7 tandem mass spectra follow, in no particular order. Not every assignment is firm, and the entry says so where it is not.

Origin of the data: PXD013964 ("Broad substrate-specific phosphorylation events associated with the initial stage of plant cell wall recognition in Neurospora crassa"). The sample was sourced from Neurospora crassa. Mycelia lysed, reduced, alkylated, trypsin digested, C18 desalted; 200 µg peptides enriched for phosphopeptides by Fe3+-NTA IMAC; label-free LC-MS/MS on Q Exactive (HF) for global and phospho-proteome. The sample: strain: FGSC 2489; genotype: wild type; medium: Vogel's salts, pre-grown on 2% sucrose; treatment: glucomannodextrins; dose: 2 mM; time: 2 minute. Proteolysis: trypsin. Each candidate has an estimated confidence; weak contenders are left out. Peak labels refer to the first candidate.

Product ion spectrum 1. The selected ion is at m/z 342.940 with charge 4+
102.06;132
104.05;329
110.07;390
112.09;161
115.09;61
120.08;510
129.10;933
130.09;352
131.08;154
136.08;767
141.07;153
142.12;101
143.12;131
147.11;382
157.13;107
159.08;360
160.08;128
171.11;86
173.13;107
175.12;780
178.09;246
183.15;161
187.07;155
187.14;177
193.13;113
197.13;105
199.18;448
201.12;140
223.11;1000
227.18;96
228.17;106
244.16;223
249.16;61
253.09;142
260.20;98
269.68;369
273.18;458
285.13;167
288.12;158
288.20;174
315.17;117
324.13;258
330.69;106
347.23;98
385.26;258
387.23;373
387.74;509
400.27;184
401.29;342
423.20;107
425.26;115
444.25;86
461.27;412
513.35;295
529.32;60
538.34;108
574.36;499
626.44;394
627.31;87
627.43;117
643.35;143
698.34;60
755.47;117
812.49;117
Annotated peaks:
mz,ion
147.11,y1+
627.31,y5+
698.34,y6+
228.17,b2+
129.10,y1-H2O+
130.09,y1-NH3+
102.06,E immonium
104.05,M immonium
110.07,H immonium
Possible identities:
  KVPTMLADHVEK selected as M+1	45%
  TGEIGGPKNEPLR selected as M+1	15%
  something else	40%
The fragments do not clearly separate these candidates.

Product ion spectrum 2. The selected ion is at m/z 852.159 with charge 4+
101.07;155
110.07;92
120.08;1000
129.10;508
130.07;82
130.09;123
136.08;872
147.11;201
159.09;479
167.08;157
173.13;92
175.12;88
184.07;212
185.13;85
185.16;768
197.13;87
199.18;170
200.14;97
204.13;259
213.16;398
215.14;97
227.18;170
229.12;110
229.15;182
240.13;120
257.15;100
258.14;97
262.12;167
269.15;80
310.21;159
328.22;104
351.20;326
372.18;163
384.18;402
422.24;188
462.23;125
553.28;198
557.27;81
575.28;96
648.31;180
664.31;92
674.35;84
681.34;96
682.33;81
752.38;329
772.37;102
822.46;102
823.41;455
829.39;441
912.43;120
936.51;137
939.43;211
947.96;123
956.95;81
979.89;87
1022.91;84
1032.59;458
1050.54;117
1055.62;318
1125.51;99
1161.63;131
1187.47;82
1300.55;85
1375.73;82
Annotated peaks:
mz,ion
147.11,y1+
204.13,y2+
351.20,y3+
422.24,y4+
553.28,y5+
681.34,y6+
752.38,y7+
823.41,y8+
1050.54,y10+
213.16,b2+
575.28,b6+
674.35,b7+
129.10,y1-H2O+
130.09,y1-NH3+
664.31,y6-NH3+
557.27,b6-H2O+
185.16,a2+
185.13,int. LA
197.13,int. IT-H2O
215.14,int. IT
240.13,int. IGS-H2O
258.14,int. IGS
262.12,int. FN
101.07,Q immonium
110.07,H immonium
120.08,F immonium
136.08,Y immonium
Possible identities:
  VIGSSMVITDGATHVTDSSDYAFNLAAQMAFGK selected as M+1	90%
Chemical formula: C148H230N38O50S2 | Theoretical neutral mass: 3403.6064 Da | Bond coverage: 12 of 32 | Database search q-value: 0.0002 | Protein: Elongation factor G, mitochondrial (mef1, Q7SH14) | Location: 660-692

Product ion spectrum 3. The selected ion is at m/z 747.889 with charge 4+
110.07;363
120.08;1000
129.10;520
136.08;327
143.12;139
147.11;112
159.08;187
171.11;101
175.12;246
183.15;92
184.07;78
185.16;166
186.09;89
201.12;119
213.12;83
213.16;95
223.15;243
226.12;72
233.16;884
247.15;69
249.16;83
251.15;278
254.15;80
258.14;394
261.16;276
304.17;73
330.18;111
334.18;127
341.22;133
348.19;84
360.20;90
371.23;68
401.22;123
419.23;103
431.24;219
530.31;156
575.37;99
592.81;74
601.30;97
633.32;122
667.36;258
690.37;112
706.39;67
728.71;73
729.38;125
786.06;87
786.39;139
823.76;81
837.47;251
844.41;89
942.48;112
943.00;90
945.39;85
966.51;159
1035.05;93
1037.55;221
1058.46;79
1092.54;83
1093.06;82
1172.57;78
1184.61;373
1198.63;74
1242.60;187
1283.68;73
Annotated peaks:
mz,ion
175.12,y1+
360.20,y3+
431.24,y4+
667.36,y6+
334.18,y6++
837.47,y8+
966.51,y9+
1037.55,y10+
1184.61,y11+
592.81,y11++
1283.68,y12+
706.39,y13++
942.48,y18++
1035.05,y20++
690.37,y20+++
728.71,y21+++
786.06,y23+++
823.76,y24+++
261.16,b2+
348.19,b3+
419.23,b4+
330.18,b3-H2O+
401.22,b4-H2O+
233.16,a2+
143.12,int. AV-CO
159.08,int. SA
171.11,int. AV
185.16,int. VL-CO
186.09,int. GQ
201.12,int. IS
213.16,int. VL
223.15,int. LH-CO
247.15,int. VF
251.15,int. LH
258.14,int. SAV
341.22,int. AVLG
371.23,int. ISAV
110.07,H immonium
120.08,F immonium
786.39,y23+++ isotope
Possible identities:
  FISAVLGDN(deam)GKGSNVDKVFAEGLHVAGQR selected as M+2	85%
  something else	15%
Chemical formula: C131H208N38O42 | Theoretical neutral mass: 2985.5308 Da | Bond coverage: 18 of 28 | Protein: Profilin (NCU06397, V5IQ46) | Location: 46-74

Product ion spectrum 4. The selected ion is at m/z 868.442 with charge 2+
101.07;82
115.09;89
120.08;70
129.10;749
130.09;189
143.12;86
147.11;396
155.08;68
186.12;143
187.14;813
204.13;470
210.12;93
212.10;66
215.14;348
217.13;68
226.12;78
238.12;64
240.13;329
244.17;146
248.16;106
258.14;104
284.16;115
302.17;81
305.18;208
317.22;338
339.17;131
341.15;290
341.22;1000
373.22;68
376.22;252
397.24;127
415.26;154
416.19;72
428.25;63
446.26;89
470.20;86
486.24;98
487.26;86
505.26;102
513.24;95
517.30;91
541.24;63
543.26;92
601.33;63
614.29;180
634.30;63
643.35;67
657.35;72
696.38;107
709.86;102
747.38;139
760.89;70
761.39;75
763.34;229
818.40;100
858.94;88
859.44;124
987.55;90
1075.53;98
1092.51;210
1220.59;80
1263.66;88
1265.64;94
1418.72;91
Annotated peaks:
mz,ion
147.11,y1+
248.16,y2+
305.18,y3+
376.22,y4+
505.26,y5+
634.30,y6+
747.38,y7+
1092.51,y10+
1220.59,y11+
761.39,y14++
818.40,y16++
643.35,b7+
130.09,y1-NH3+
486.24,b10-NH3++
129.10,a2+
186.12,a3+
858.94,prec-H2O++
212.10,int. GGP
373.22,int. PFK
120.08,F immonium
859.44,prec-H2O++ isotope
Possible identities:
  VGGGPFKTEDLEEAGTK selected as M+1	90%
Chemical formula: C75H119N19O28 | Theoretical neutral mass: 1733.8472 Da | Bond coverage: 11 of 16 | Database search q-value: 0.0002 | Protein: Adenylosuccinate synthetase (NCU09789, Q7S604) | Location: 270-286

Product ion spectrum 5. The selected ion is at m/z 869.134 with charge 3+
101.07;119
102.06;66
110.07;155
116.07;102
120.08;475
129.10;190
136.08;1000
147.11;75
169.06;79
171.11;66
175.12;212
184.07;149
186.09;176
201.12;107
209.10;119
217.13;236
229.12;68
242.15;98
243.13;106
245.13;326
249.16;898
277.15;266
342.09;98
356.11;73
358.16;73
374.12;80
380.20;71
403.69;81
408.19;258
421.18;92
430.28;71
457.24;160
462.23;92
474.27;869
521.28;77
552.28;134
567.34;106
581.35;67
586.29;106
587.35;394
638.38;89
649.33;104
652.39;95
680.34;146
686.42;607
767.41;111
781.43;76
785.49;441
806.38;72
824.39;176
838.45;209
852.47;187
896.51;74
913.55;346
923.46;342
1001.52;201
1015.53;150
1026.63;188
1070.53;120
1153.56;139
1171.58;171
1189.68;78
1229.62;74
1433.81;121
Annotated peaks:
mz,ion
175.12,y1+
474.27,y4+
587.35,y5+
686.42,y6+
785.49,y7+
913.55,y8+
1026.63,y9+
1433.81,y12+
209.10,b2+
552.28,b5+
680.34,b6+
824.39,b8+
923.46,b9+
462.23,b9++
1070.53,b10+
1171.58,b11+
586.29,b11++
457.24,y4-NH3+
421.18,b4-H2O+
806.38,b8-H2O+
403.69,b8-H2O++
1153.56,b11-H2O+
217.13,int. PF-CO
242.15,int. IQ
245.13,int. PF
249.16,int. YL-CO
277.15,int. YL
408.19,int. PFY
649.33,int. PFYLQ
101.07,Q immonium
102.06,E immonium
110.07,H immonium
120.08,F immonium
136.08,Y immonium
Possible identities:
  HAETIQSGVFTPFYLQVVIPTTR selected as M+1	99%
Chemical formula: C121H186N30O34 | Theoretical neutral mass: 2603.3748 Da | Bond coverage: 14 of 22 | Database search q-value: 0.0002 | Protein: Chromosome segregation protein Cse1 (NCU04104, Q1K6V2) | Location: 804-826

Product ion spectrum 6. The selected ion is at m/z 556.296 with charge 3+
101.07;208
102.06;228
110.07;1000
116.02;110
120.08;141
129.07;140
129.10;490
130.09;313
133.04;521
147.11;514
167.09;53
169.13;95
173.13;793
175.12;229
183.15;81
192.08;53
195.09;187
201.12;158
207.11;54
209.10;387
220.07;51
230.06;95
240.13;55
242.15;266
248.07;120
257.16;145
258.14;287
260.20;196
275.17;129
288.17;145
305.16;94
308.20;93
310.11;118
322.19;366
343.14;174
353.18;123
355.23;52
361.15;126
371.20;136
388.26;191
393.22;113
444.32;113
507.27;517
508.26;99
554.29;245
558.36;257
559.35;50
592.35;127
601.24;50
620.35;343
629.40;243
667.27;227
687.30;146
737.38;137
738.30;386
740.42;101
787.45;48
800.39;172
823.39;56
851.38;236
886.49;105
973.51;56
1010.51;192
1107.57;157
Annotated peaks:
mz,ion
147.11,y1+
275.17,y2+
388.26,y3+
558.36,y5+
629.40,y6+
886.49,y8+
209.10,b2+
322.19,b3+
393.22,b4+
507.27,b5+
620.35,b6+
129.10,y1-H2O+
130.09,y1-NH3+
257.16,y2-H2O+
258.14,y2-NH3+
740.42,y7-NH3+
592.35,a6+
242.15,int. AGL
355.23,int. LLQ
101.07,Q immonium
102.06,E immonium
110.07,H immonium
133.04,C(cam) immonium
Possible identities:
  AHIANLC(cam)EQAGLLQK selected as M+1	99%
Chemical formula: C71H120N22O22S | Theoretical neutral mass: 1664.8668 Da | Bond coverage: 11 of 14 | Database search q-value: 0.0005 | Protein: Clathrin heavy chain (NCU02510, Q7SHV2) | Location: 615-629

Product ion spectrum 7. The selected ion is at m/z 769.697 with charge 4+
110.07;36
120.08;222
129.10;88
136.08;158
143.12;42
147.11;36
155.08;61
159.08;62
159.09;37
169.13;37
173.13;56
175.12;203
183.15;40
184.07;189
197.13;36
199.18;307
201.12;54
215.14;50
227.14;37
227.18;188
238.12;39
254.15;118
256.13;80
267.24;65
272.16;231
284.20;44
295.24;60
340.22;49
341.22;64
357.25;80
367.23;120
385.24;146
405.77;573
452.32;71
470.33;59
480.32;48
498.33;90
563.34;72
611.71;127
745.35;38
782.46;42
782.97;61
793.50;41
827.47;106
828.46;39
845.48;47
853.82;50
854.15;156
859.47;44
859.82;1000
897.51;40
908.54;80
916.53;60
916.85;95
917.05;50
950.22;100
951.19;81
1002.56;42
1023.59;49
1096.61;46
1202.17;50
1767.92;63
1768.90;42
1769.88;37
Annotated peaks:
mz,ion
175.12,y1+
405.77,y7++
563.34,y10++
782.46,y14++
917.05,y16++
611.71,y16+++
827.47,y22+++
897.51,y24+++
916.53,y25+++
950.22,y26+++
227.18,b2+
385.24,b4+
498.33,b5+
859.82,b24+++
793.50,y7-NH3+
908.54,y8-NH3+
1096.61,y19-NH3++
367.23,b4-H2O+
480.32,b5-H2O+
845.48,b16-H2O++
1202.17,b23-H2O++
199.18,a2+
357.25,a4+
470.33,a5+
155.08,int. PG
159.08,int. TG
169.13,int. PV-CO
173.13,int. VT-CO
197.13,int. PV
201.12,int. VT
215.14,int. LT
238.12,int. PGT-H2O
254.15,int. LTG-H2O
256.13,int. PGT
272.16,int. LTG
120.08,F immonium
Possible identities:
  LLTGLPGTLFNDLRPVLEVTN(deam)GVRPLLR selected as M+1	90%
Chemical formula: C140H236N38O39 | Theoretical neutral mass: 3073.7652 Da | Bond coverage: 11 of 27 | Protein: phosphoserine phosphatase (NCU02004, Q7SFM8) | Location: 331-358